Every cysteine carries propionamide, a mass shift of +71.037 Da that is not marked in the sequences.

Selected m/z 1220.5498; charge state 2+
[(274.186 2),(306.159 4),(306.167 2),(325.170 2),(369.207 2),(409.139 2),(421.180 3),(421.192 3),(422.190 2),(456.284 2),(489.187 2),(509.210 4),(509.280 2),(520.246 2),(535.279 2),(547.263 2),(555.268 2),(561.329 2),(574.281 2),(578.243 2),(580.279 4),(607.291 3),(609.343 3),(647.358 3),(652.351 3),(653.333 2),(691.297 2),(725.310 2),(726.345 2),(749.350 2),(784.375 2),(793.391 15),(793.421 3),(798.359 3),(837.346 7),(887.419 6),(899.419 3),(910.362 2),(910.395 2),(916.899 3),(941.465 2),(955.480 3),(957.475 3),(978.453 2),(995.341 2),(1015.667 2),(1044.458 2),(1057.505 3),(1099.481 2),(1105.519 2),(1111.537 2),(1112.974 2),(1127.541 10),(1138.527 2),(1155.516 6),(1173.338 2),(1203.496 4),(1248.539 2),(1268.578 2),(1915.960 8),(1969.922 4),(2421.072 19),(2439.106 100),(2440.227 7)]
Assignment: ELLQNADDANATECSFLIDMR
P(correct): 90%
Also possible: -
Share of listed intensity explained: 8%
Bond coverage: 7 of 20
Protein: Sacsin (SACS, Q9NZJ4)
Location: 1480-1500
Organism: Homo sapiens
Precursor neutral mass: 2439.085 Da
Residues whose order the peaks leave open: E1-L2, L3-D7, A9-A11, T12-F16, M20-R21
Marked peaks:
y2	306.159
y3	421.192
y5	647.358
b7	784.375
b8	899.419
y19++	1099.481
b11	1155.516
y10-NH3	1268.578

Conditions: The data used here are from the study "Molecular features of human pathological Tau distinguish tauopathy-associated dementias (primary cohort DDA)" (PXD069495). The sample material stems from Homo sapiens. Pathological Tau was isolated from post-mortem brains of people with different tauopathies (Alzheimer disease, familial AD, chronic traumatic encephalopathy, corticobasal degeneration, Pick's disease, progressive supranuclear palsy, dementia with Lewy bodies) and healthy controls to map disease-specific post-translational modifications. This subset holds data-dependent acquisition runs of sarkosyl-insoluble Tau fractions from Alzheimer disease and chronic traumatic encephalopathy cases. Conditions of this sample: material: cerebral cortex; clinical group: chronic traumatic encephalopathy; extract: sarkosyl-insoluble fraction. Digestion: trypsin. Data acquired on timsTOF Pro.